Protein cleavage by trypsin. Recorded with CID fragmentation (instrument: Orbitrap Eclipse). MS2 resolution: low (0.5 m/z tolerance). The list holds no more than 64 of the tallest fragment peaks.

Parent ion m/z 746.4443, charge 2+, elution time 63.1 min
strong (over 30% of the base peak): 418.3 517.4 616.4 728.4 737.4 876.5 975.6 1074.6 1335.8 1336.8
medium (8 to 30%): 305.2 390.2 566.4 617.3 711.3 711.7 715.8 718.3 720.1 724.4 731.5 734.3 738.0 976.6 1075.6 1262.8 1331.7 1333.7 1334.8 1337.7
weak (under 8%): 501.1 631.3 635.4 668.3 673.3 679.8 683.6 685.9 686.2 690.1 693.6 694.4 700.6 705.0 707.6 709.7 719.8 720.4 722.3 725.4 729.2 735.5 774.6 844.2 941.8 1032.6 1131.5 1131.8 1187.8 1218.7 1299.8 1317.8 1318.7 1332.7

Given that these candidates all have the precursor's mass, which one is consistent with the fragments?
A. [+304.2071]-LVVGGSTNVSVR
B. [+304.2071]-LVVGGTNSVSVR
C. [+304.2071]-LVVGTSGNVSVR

Answer: C

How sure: 0.99
What each peak is:
631.3,y6
718.3,y7
876.5,y9
975.6,y10
1074.6,y11
418.3,b1
517.4,b2
616.4,b3
774.6,b5
1032.6,b8
1131.8,b9
1218.7,b10
1317.8,b11
1299.8,b11-H2O
390.2,a1
737.4,p-H2O++
617.3,b3 M+1
976.6,y10 M+1
1075.6,y11 M+1
1318.7,b11 M+1